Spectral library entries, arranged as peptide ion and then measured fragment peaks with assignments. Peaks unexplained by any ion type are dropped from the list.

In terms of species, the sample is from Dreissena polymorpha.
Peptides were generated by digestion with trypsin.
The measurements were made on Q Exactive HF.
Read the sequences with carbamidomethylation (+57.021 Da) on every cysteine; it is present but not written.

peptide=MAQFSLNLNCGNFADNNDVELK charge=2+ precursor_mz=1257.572
200.103 20 int(AQ)
203.085 20 b2
228.135 18 int(LN)
260.197 40 y2
276.135 17 int(QF)
331.144 98 b3
371.229 55 y3-H2O
389.239 44 y3
478.215 32 b4
488.309 32 y4
603.335 25 y5
660.317 19 b6-H2O
717.375 30 y6
775.349 19 b7-NH3
831.425 88 y7
905.458 29 b8
929.424 18 y8-NH3
946.447 79 y8
1017.483 76 y9
1164.549 58 y10
1278.606 24 y11
1335.614 70 y12
1495.646 58 y13
1592.670 26 y14-NH3
1609.690 100 y14
1722.775 35 y15
1836.823 50 y16
1949.908 17 y17
Conf.: high, 99%

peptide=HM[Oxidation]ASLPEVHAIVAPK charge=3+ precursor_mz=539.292
129.102 46 y1-H2O
147.113 39 y1
209.103 17 int(HA)
219.080 15 int(M[Oxidation]A)
221.103 31 b2-CH4SO
226.154 26 y2-H2O
227.103 15 int(PE)
244.165 100 y2
285.101 33 b2
315.201 22 y3
368.229 41 y7++
509.740 62 b9++
517.958 18 precursor-CH4SO+++
530.810 21 y10++
545.260 70 b10++
556.250 27 b5
598.390 39 y6
601.803 29 b11++
782.347 26 b7
881.416 29 b8
1060.606 22 y10
Conf.: high, 99%